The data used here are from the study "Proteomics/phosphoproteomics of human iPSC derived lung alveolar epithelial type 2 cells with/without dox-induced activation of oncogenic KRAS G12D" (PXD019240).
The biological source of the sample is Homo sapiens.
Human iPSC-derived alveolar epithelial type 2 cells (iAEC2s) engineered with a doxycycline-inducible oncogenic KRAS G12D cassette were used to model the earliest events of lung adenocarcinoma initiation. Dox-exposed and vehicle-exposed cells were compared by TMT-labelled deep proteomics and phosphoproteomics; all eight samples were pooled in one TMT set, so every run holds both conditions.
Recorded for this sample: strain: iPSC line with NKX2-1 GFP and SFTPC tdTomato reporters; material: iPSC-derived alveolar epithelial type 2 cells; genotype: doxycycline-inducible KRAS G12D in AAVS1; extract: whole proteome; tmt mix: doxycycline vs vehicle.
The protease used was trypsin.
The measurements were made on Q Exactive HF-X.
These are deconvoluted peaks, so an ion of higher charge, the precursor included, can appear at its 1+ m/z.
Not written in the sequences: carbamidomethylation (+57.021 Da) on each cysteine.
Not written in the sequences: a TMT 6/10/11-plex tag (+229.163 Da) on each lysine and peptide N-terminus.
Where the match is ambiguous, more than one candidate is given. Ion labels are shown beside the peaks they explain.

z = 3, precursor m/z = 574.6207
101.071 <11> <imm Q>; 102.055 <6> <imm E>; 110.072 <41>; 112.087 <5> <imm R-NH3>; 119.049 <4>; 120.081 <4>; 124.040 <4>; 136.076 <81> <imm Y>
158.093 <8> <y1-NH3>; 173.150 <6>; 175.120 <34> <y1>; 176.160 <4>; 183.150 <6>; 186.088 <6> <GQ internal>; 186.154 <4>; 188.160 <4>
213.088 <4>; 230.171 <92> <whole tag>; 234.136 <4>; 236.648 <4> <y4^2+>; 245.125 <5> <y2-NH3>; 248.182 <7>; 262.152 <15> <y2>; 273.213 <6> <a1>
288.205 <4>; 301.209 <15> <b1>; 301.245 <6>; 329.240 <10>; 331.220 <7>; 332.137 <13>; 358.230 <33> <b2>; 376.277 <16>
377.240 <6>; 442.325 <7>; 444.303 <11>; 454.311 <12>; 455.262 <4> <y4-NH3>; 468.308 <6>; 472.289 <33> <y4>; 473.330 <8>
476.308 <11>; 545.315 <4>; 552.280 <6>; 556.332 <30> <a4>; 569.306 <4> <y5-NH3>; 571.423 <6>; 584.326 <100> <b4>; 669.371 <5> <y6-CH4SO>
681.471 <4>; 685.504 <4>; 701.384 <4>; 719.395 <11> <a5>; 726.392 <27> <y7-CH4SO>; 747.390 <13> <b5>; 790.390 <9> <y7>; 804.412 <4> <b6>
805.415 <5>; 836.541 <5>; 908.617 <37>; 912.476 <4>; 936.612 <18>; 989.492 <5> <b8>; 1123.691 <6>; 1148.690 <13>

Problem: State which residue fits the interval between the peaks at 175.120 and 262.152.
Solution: Gap of 87.032 observed, consistent with residue mass 87.032 for serine (S).

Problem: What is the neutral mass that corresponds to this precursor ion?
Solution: Mass (neutral) 1720.840 Da, computed as (m/z − 1.00728) × 3.

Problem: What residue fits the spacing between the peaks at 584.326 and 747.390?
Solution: Peak-to-peak difference 163.064; matches tyrosine (Y), residue mass 163.063.

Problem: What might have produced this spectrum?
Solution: AGPEYGQGM(ox)NPISR
Certainty: 0.99
Other candidates: none

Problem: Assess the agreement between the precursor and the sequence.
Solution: The mass error is -0.2 ppm, as the calculated m/z is 574.6208.

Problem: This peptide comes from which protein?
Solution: Double-stranded RNA-binding protein Staufen homolog 2 (STAU2, Q9NUL3), residues 298 to 311.

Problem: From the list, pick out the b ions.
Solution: b1, b2, b4, b5, b6 and b8.